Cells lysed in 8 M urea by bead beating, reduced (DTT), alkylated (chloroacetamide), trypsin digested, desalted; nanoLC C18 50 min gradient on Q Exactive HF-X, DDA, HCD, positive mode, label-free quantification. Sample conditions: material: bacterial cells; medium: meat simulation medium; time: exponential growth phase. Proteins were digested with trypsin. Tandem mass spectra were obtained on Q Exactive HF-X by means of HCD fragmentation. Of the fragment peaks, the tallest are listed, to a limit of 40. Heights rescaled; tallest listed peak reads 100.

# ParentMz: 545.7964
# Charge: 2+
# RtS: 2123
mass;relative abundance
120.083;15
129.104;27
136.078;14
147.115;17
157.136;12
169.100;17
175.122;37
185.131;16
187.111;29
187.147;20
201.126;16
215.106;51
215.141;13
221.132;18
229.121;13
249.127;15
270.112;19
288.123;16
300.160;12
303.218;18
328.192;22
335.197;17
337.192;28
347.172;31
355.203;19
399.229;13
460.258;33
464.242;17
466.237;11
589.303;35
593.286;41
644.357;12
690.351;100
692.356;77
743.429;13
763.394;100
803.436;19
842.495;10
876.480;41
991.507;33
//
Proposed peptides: {"VDIAVEETSK": "90%"}
Modified residues: none
Stretches of unproven order: T8-S9
What each peak is:
mz,ion
763.394,y7
692.356,y6
215.106,b2
876.480,y8
593.286,y5
991.507,y9
187.111,a2
129.104,y1-H2O
328.192,b3
335.197,y3
147.115,y1
464.242,y4
185.131,internal IA
201.126,internal DI-CO
229.121,internal DI
399.229,b4
300.160,internal DIA
157.136,internal IA-CO